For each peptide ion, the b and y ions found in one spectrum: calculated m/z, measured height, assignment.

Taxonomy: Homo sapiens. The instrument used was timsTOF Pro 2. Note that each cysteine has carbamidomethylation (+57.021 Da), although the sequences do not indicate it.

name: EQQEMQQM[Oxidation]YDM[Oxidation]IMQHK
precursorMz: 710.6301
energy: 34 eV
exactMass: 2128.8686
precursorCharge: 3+
productMz: [258.1085,808.3404,936.8910,284.1717,918.4172,646.2501,742.8202,803.3903,656.3549,872.8617,386.1670,541.2439,678.7909,543.2708,515.2096,992.3888,774.3087,902.3672,1081.4805,1049.4027,614.7616,1356.5745]
intensity: [100,71,70,66,64,57,53,53,51,48,48,46,44,42,42,41,40,33,24,24,22,8]
annotation: ["b2","y12(2+)","y14(2+)","y2","y7","b5","y11(2+)","y6","y5","y13(2+)","b3","y8(2+)","y10(2+)","y4","b4","b15(2+)","b6","b7","y8","b8","y9(2+)","y10"]

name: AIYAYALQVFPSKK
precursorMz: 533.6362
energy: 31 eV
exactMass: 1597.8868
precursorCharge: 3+
productMz: [590.8399,275.2078,362.2398,473.7896,833.4880,705.4294,606.3610,348.1918,707.8901,459.2926,653.3293,946.5720,1180.6725,1017.6091,1251.7096,419.2289,894.4720]
intensity: [100,69,63,57,57,53,49,48,45,41,38,33,32,26,23,23,16]
annotation: ["y10(2+)","y2","y3","y8(2+)","y7","y6","y5","b3","y12(2+)","y4","b6","y8","y10","y9","y11","b4","b8"]

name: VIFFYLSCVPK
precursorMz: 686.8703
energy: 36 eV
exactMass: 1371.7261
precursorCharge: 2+
productMz: [866.4440,703.3807,507.2966,360.2282,1160.5809,1030.5066,590.2966,1273.6649,1013.5125]
intensity: [100,87,84,79,69,68,63,59,54]
annotation: ["y7","y6","b4","b3","y9","b8","y5","y10","y8"]

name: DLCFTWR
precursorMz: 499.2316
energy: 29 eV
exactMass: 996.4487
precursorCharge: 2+
productMz: [769.3450,389.1489,462.2459,609.3143,361.1983]
intensity: [100,43,29,15,13]
annotation: ["y5","b3","y3","y4","y2"]

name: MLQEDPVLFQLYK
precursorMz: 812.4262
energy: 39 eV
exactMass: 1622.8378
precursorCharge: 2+
productMz: [373.1904,245.1318,310.1761,502.2330,617.2599,1122.6194,698.3872,1251.6620,811.4713,1007.5924,1379.7206]
intensity: [100,56,44,43,41,37,30,28,26,19,15]
annotation: ["b3","b2","y2","b4","b5","y9","y5","y10","y6","y8","y11"]

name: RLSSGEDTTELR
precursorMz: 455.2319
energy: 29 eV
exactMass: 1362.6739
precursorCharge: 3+
productMz: [444.2565,630.3206,501.2780,288.2030,474.2251,619.3409,423.7012,518.2933,846.3952,417.2456,863.4105,745.3475,734.3679]
intensity: [100,95,62,61,60,54,52,45,41,40,39,36,35]
annotation: ["b4","b6","b5","y2","b9(2+)","y5","b8(2+)","y4","b8","y3","y7","b7","y6"]